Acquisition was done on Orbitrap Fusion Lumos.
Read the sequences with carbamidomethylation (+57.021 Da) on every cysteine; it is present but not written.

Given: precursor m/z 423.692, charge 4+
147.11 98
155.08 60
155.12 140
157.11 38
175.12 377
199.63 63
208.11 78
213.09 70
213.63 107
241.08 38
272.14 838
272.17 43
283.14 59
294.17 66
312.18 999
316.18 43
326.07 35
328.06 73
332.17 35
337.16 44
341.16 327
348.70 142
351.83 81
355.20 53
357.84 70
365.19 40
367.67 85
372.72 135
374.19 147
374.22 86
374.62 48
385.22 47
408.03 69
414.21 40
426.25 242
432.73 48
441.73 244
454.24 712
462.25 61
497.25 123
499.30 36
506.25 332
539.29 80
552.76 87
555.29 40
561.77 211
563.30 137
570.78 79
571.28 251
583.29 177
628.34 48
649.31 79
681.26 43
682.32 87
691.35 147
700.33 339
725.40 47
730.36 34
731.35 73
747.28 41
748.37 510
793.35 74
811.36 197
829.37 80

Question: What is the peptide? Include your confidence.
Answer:
#1 RDS[Phospho]LEEGELRDHR (secure)

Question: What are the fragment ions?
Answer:
ion	m/z
y1	175.12
y2	312.18
y5++	348.70
y7++	441.73
y8++	506.25
y9++	570.78
b2	272.14
b5	681.26
y1-H2O	157.11
y2-H2O	294.17
y7-H2O++	432.73
y8-H2O++	497.25
y9-H2O++	561.77
b3-H3PO4	341.16
b4-H3PO4	454.24
internal LRD	385.22

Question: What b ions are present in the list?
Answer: b2 and b5.